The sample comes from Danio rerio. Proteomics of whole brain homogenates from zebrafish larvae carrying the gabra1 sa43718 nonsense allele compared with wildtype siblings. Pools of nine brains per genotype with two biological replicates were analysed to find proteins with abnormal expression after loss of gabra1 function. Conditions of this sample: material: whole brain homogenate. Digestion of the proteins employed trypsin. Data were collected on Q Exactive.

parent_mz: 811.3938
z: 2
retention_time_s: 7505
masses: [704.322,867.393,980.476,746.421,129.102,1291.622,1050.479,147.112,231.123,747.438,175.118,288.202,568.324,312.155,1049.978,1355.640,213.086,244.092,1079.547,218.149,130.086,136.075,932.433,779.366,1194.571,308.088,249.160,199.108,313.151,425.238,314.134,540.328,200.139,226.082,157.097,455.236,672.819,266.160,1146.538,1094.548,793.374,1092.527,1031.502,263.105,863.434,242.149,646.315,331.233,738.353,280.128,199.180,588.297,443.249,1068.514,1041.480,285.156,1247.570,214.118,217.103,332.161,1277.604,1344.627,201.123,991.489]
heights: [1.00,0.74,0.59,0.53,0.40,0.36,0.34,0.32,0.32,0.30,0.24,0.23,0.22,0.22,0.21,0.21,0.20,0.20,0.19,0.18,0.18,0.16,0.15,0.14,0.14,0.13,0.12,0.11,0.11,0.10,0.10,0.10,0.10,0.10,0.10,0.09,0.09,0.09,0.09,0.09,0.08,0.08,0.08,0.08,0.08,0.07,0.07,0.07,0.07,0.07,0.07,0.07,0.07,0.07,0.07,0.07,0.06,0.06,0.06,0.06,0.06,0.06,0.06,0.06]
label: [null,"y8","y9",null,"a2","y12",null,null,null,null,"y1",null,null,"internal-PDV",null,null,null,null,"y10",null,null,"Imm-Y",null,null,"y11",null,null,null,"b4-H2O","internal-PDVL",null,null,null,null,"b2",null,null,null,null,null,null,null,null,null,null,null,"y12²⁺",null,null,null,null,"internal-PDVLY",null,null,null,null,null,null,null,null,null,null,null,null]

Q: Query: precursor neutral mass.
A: Using (m/z − 1.00728) × 2, the mass is 1620.773 Da.

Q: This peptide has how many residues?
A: Length: 16 residues.

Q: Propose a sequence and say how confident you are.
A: VGSSPDVLYPNSGSSR (very high)

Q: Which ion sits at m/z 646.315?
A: What appears at m/z 646.315 is y12²⁺, namely the last 12 residues (PDVLYPNSGSSR), charge 2+.

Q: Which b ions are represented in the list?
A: b2.